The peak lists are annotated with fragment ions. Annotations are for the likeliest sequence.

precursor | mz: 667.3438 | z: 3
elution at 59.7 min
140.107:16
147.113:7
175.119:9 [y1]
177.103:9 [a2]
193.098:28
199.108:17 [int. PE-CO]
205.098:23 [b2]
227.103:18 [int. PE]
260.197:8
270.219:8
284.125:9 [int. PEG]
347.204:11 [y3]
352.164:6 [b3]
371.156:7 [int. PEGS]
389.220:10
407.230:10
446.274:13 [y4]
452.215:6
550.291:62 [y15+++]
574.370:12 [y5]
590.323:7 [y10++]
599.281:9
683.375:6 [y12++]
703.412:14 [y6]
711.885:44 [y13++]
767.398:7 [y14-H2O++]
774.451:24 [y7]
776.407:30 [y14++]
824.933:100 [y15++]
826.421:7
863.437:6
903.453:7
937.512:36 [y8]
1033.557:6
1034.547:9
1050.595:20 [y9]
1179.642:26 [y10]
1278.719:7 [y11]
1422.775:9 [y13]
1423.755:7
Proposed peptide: FGFPEGSVELYAEKVATR, confident
Molecular formula: C92H138N22O28
Calculated monoisotopic mass: 1999.0051 Da
Mass error: +2.2 ppm
Share of listed intensity explained: 78%
Stretches of unproven order: F1-G2, A16-T17

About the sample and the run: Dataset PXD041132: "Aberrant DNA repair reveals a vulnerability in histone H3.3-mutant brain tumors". Organism(s): Homo sapiens. Sample details: strain: U2OS; material: cells (histone gel bands from total extract). Digestion was done with trypsin. Acquisition details: instrument Q Exactive HF, fragmentation HCD.